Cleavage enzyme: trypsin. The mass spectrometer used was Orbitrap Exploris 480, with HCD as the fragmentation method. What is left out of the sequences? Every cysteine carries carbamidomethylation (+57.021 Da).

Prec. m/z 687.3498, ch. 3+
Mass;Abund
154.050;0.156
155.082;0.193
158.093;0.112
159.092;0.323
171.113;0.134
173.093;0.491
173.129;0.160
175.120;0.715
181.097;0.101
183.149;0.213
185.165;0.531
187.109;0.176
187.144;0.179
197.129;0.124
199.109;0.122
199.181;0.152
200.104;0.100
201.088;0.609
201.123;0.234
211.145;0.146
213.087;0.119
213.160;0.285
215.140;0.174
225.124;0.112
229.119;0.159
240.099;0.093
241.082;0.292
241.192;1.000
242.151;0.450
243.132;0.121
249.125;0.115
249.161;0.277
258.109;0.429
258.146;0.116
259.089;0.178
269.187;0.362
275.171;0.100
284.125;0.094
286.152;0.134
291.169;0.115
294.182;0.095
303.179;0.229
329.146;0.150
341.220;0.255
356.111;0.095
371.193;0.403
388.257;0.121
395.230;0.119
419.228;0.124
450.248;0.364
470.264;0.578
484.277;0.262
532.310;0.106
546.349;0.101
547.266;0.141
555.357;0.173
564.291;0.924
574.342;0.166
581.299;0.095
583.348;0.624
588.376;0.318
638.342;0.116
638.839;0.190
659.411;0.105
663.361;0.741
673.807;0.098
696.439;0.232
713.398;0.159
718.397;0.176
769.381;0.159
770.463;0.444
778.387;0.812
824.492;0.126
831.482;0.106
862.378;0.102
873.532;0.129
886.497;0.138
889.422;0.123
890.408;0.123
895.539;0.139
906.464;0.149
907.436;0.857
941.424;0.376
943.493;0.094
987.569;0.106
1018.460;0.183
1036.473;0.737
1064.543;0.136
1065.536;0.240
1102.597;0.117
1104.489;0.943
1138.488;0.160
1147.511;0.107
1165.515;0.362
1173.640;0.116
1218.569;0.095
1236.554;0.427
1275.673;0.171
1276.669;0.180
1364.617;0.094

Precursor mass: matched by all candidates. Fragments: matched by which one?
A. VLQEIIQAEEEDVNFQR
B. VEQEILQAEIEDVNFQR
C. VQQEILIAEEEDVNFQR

Pick A, VLQEIIQAEEEDVNFQR. Count the b and y ions that match: 17 for A, 8 for B and 12 for C.

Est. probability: 99%
Fragment matches: 158.093 y1-NH3, 173.093 internal AE-CO, 175.120 y1, 185.165 a2, 200.104 internal QA, 201.088 internal AE, 213.160 b2, 240.099 internal QE-H2O, 242.151 internal LQ, 258.109 internal QE, 286.152 y2-NH3, 303.179 y2, 329.146 internal QAE, 341.220 b3, 371.193 internal LQE, 450.248 y3, 470.264 b4, 484.277 internal LQEI, 547.266 y4-NH3, 564.291 y4, 583.348 b5, 663.361 y5, 673.807 y11-H2O^2, 696.439 b6, 778.387 y6, 824.492 b7, 889.422 y7-H2O, 890.408 y7-NH3, 907.436 y7, 1018.460 y8-H2O, 1036.473 y8, 1147.511 y9-H2O, 1165.515 y9, 1236.554 y10, 1364.617 y11